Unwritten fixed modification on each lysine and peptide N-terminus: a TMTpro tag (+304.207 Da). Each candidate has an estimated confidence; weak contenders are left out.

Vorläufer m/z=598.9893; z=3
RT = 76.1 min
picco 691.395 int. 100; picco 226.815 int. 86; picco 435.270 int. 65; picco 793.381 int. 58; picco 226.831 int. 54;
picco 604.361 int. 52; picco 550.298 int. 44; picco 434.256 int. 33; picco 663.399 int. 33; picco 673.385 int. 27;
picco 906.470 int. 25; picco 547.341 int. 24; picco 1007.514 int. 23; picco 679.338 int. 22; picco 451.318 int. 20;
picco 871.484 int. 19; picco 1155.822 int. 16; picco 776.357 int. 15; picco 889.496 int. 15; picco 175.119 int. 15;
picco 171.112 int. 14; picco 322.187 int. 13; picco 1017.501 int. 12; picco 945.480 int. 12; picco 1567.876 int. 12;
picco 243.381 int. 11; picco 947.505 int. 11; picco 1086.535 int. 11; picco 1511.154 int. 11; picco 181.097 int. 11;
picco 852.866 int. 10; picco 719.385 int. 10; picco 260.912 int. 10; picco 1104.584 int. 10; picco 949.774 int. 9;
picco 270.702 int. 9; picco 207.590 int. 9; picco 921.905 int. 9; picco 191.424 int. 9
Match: ELGSPTLNEN[+0.9840]LFR
Confidence: 0.99
Modifications: deamidation on N10
Calculated monoisotopic mass: 1793.9484 Da
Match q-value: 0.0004
Source protein: DNA-directed RNA polymerase subunit alpha (rpoA, Q6MJ36)
Location: 247-259
Protein's organism: Bdellovibrio bacteriovorus
Measured neutral mass: 1793.946 Da
Order taken from the database: none
Peak annotations: 171.112: int LG, 175.119: y1+, 322.187: y2+, 434.256: b1+, 435.270: y3+, 547.341: b2+, 550.298: y4+, 604.361: b3+, 663.399: a4+, 673.385: b4-H2O+, 679.338: y5+, 691.395: b4+, 776.357: y6-NH3+, 793.381: y6+, 871.484: b6-H2O+, 889.496: b6+, 906.470: y7+, 1007.514: y8+

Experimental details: Cleaved with trypsin. Recorded on Orbitrap Fusion Lumos.